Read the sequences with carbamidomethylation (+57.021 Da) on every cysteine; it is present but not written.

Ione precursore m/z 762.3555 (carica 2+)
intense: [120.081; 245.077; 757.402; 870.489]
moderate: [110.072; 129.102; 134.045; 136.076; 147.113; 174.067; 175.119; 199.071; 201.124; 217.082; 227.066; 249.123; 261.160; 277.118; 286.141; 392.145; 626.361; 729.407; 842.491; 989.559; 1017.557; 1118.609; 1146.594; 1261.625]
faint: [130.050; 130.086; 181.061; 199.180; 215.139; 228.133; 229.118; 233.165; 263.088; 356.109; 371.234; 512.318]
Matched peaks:
120.081 imm(F)
134.045 y1
228.133 LN internal
233.165 LF-CO internal
245.077 y2-H2O
249.123 FE-CO internal
261.160 LF internal
263.088 y2
277.118 FE internal
392.145 FED internal
512.318 b4
626.361 b5
729.407 a6
757.402 b6
842.491 a7
870.489 b7
989.559 a8
1017.557 b8
1118.609 a9
1146.594 b9
1261.625 b10
Sequence: RELLNMLFEDED (99%)
Formula: C65H102N16O24S
Monoisotopic mass: 1522.6974 Da
Explained intensity: 73%
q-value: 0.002
Measured neutral mass: 1522.696 Da

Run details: Organisms in this study: Spodoptera frugiperda and Trichoplusia ni. The sample was digested using trypsin. The peak lists were processed by MaxQuant, which moves fragments of known charge to their 1+ m/z.